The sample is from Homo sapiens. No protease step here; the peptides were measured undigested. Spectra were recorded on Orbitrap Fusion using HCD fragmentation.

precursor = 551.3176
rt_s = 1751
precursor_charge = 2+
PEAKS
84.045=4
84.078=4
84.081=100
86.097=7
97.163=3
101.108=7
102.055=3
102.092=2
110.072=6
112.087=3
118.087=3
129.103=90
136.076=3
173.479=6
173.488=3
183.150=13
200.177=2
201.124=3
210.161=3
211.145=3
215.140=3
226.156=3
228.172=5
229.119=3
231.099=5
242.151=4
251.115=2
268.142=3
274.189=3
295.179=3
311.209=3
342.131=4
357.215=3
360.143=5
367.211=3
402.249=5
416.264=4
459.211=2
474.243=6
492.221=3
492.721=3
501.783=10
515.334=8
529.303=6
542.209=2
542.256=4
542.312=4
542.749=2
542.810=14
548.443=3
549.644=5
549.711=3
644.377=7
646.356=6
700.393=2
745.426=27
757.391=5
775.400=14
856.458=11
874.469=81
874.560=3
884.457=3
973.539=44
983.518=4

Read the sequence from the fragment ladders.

From precursor m/z 551.3176 and charge 2+, the neutral mass comes to 1100.621 Da.

y ladder, starting at 19.018 for water plus a proton, read from the C-terminus:
y1 118.087: +99.069 = V
y2 274.189: +156.102 = R
y3 402.249: +128.060 = Q
y4 515.334: +113.085 = L/I
y5 644.377: +129.043 = E
y6 745.426: +101.049 = T
y7 874.469: +129.043 = E
y8 973.539: +99.070 = V
Gap between the last y ion and the whole peptide (MH+): 128.09 = K

b ions: N-terminus first, starting mass one proton (1.007):
b2 228.172: +227.165 = a gap consistent with K + V
b3 357.215: +129.043 = E
b(n) 700.393: +343.178 = a gap, not read here
From the end of the b ladder to the whole peptide (MH+, less water): 383.22 = a gap, not read here

Match = KVETEIQRV, mass (calc.) = 1100.619 Da. The mass differences alone cannot distinguish L from I.

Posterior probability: 99%
Annotation: 118.087 = y1, 274.189 = y2, 402.249 = y3, 515.334 = y4, 644.377 = y5, 745.426 = y6, 874.469 = y7, 973.539 = y8, 228.172 = b2, 357.215 = b3, 700.393 = b6, 856.458 = y7-H2O, 210.161 = b2-H2O, 211.145 = b2-NH3, 101.108 = a1, 200.177 = a2, 542.312 = p-H2O 2+, 542.810 = p-NH3 2+, 342.131 = int. ETE-H2O, 360.143 = int. ETE, 459.211 = int. VETE, 84.045 = imm E-H2O, 84.081 = imm K-NH3, 86.097 = imm L/I, 102.055 = imm E, 112.087 = imm R-NH3